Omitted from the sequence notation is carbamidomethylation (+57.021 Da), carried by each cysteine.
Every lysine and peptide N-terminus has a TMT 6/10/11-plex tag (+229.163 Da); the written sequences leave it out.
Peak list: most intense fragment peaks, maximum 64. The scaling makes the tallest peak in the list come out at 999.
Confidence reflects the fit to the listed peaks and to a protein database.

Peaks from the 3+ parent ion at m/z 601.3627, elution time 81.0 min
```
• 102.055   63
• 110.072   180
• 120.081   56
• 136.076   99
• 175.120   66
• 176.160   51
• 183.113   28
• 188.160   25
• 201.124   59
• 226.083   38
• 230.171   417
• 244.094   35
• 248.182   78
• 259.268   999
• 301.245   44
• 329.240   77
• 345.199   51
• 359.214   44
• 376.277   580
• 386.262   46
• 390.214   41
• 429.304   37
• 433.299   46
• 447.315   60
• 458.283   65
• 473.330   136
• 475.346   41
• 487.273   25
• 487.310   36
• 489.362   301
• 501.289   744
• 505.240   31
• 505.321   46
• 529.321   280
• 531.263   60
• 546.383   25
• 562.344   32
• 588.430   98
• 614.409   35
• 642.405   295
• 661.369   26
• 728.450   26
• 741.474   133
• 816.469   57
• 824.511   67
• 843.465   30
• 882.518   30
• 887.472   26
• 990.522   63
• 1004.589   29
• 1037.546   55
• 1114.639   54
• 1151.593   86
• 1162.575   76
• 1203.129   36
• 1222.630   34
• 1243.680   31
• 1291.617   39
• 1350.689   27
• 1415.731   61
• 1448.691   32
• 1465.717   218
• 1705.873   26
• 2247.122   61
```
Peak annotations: 376.277: y1 +K, 489.362: y2 +I, 588.430: y3 +V, 345.199: b1 +D, 458.283: b2 +I, 529.321: b3 +A, 642.405: b4 +I, 741.474: b5 +V, 824.511: b6-H2O, 614.409: a4, 102.055: imm E, 230.171: tag ion
Candidate peptides:
- DIAIVTENEVIK - 99%
Mods: only the fixed ones
Formula: C75[13C]8H142N16[15N]2O25
Monoisotopic mass: 1801.0603 Da
Mass error: +3.3 ppm
Explained intensity: 35%
Backbone bonds with an ion: 8 of 11
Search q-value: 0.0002
Organism: Bacillus subtilis

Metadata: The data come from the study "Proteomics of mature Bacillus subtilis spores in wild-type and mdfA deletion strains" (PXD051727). The biological source of the sample is Bacillus subtilis PY79. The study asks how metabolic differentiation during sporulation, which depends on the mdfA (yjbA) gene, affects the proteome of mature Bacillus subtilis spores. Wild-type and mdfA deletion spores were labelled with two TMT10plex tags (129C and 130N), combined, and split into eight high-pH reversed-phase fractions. The sample: strain: PY79; material: mature spores; extract: high pH reversed-phase peptide fraction; fraction: 3. Proteolysis was carried out with trypsin. Note that the instrument was Orbitrap Fusion.